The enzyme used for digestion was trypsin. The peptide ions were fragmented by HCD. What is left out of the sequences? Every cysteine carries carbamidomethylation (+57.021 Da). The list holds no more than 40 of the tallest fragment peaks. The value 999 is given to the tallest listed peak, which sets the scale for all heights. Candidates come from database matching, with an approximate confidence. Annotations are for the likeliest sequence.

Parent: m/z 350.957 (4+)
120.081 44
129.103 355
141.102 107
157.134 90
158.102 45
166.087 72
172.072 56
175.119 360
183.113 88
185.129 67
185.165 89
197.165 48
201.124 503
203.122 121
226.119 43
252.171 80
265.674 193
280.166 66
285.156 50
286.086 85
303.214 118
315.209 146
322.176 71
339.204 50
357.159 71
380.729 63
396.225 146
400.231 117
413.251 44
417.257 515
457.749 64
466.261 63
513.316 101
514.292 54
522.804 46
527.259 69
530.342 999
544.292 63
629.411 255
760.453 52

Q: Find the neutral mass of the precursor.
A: 1399.799 Da, found by subtracting 1.00728 from the m/z and multiplying the difference by 4.

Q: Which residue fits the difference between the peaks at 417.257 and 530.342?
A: The separation is 113.085, consistent with leucine or isoleucine (L/I) at residue mass 113.084.

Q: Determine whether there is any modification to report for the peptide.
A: No.

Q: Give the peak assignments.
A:
172.072 int(GN)
175.119 y1
201.124 a2
265.674 y4^2
285.156 int(LGN)
303.214 y2
315.209 y5^2
339.204 b3-H2O
380.729 y6^2
400.231 y3-NH3
413.251 int(KLGN)
417.257 y3
457.749 y8-NH3^2
466.261 y8^2
513.316 y4-NH3
514.292 y9-NH3^2
522.804 y9^2
530.342 y4
629.411 y5
760.453 y6

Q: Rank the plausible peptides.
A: DLKLGNMVLNKR
Confidence: high, 99%